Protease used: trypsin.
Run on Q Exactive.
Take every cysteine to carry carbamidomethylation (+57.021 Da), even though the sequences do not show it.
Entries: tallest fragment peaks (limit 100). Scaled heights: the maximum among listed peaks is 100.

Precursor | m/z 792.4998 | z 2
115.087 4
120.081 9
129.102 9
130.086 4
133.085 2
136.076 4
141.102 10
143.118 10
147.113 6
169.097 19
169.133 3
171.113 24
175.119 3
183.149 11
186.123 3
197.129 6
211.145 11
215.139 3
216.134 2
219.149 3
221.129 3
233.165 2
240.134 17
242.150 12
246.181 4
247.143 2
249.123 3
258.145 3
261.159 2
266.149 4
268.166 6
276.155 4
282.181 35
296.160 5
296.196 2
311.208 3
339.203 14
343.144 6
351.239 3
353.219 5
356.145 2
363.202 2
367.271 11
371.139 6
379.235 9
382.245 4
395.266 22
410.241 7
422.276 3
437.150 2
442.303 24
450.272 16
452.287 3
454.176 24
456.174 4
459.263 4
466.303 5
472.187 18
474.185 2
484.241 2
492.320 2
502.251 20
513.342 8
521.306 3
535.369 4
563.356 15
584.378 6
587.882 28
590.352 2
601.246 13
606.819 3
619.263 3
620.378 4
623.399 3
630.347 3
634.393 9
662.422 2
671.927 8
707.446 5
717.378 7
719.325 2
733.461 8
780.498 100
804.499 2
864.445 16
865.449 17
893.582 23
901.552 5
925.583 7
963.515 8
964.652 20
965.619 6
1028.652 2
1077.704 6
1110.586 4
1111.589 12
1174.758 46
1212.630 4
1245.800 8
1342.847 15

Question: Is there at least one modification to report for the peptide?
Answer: None.

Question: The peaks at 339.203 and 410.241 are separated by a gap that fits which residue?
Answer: The step is 71.038; alanine (A) has residue mass 71.037 and matches it.

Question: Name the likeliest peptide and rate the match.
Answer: AVAPAPLALPVAAPVVK
Reliability: confident, 99%

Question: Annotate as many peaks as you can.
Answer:
147.113 y1
246.181 y2
442.303 y4
513.342 y5
584.378 y6
780.498 y8
893.582 y9
1077.704 y11
1174.758 y12
587.882 y12^2
1245.800 y13
623.399 y13^2
1342.847 y14
671.927 y14^2
707.446 y15^2
171.113 b2
242.150 b3
339.203 b4
410.241 b5
620.378 b7
804.499 b9
901.552 b10
129.102 y1-H2O
130.086 y1-NH3
143.118 a2
311.208 a4
382.245 a5
141.102 internal-AP-CO
169.097 internal-AP
169.133 internal-PV-CO
183.149 internal-PL-CO
197.129 internal-PV
211.145 internal-PL
240.134 internal-APA
266.149 internal-PAP
268.166 internal-VAP
282.181 internal-APL
296.196 internal-PVV
353.219 internal-APLA
379.235 internal-PAPL
395.266 internal-PLAL
450.272 internal-PAPLA
492.320 internal-PLALP
563.356 internal-PAPLAL

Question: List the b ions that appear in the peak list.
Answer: b2, b3, b4, b5, b7, b9 and b10.

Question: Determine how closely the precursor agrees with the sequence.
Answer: Expected m/z 792.4978; deviation +2.5 ppm.

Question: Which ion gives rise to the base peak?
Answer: The identity of the m/z 780.498 peak is y8: the last 8 residues (PVAAPVVK), charge 1+.

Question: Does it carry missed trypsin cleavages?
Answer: Missed sites: 0.